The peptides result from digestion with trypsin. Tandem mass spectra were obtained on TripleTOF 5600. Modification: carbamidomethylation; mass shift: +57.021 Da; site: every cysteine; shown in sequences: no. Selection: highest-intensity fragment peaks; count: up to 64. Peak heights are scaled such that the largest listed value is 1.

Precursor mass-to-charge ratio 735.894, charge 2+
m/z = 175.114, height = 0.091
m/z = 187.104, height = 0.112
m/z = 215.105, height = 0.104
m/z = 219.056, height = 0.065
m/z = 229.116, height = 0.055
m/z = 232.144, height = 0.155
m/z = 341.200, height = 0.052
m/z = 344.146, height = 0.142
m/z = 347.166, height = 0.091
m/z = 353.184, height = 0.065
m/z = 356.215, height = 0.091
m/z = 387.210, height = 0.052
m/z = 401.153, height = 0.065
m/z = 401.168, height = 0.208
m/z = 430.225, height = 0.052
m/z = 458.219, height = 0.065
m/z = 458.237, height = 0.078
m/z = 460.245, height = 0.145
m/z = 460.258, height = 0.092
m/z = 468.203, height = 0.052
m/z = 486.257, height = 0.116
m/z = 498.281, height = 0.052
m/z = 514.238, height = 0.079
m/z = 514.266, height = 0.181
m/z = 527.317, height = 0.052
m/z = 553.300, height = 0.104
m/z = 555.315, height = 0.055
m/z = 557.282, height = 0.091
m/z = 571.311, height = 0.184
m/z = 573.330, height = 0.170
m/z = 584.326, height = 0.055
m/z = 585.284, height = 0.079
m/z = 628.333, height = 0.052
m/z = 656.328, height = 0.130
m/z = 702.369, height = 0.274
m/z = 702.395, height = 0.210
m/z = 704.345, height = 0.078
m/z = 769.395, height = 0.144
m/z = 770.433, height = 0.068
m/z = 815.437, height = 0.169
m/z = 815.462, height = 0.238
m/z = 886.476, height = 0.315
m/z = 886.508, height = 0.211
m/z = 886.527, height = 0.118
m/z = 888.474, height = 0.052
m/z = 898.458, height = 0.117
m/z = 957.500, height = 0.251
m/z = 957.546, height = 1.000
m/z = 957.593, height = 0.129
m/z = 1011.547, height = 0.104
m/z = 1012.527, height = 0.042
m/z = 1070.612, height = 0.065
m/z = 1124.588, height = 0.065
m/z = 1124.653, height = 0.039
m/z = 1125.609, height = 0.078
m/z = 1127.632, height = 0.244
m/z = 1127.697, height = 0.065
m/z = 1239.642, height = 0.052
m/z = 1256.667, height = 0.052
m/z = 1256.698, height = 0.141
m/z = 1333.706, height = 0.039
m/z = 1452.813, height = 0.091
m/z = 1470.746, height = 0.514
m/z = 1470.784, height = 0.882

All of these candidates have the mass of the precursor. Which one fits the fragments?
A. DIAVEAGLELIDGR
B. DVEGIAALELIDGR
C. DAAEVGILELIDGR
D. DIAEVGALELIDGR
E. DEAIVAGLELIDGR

(B)
Matched b and y ions per candidate: 12 for A, 20 for B, 11 for C, 14 for D and 11 for E.

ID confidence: 0.99
Peak annotations: a2 at 187.104, b2 at 215.105, y2 at 232.144, b3 at 344.146, y3 at 347.166, b4 at 401.168, y4 at 460.245, y5-H2O at 555.315, y5 at 573.330, b6 at 585.284, a7 at 628.333, b7 at 656.328, y6 at 702.369, b8 at 769.395, y7 at 815.462, y8 at 886.508, b9 at 898.458, y9 at 957.546, b10 at 1011.547, y10 at 1070.612, y11 at 1127.632, b12 at 1239.642, y12 at 1256.698, parent at 1470.784